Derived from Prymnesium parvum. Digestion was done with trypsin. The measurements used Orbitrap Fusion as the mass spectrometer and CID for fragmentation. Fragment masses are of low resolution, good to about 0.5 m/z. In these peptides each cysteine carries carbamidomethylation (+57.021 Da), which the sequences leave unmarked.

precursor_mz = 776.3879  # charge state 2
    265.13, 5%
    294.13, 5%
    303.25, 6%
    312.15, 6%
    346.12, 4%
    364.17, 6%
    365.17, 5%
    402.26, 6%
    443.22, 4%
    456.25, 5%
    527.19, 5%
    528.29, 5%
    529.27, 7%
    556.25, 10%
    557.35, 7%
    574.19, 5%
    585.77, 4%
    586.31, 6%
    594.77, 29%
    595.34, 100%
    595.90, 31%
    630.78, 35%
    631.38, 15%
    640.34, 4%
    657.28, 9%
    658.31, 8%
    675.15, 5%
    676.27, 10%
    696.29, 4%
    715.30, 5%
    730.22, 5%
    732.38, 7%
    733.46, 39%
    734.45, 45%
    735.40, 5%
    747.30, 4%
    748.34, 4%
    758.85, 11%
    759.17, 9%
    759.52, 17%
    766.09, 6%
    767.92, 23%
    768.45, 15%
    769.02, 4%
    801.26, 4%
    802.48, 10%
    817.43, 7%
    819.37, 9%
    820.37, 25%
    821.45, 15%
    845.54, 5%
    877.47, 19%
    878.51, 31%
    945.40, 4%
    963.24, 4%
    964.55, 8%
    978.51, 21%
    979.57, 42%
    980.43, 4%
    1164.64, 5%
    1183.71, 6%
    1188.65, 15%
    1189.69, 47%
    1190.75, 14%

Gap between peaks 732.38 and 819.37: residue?
Gap 86.99: serine (S), residue mass 87.03.

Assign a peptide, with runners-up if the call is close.
- EYAPITGSPSFVQR, probability 99%

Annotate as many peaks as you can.
303.25 = y2; 402.26 = y3; 733.46 = y6; 820.37 = y7; 877.47 = y8; 978.51 = y9; 1188.65 = y11; 594.77 = y11²⁺; 630.78 = y12²⁺; 364.17 = b3; 574.19 = b5; 732.38 = b7; 819.37 = b8; 802.48 = y7-H2O; 346.12 = b3-H2O; 443.22 = b4-H2O; 556.25 = b5-H2O; 657.28 = b6-H2O; 265.13 = a2; 821.45 = y7+i

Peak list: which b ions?
b3, b5, b7 and b8.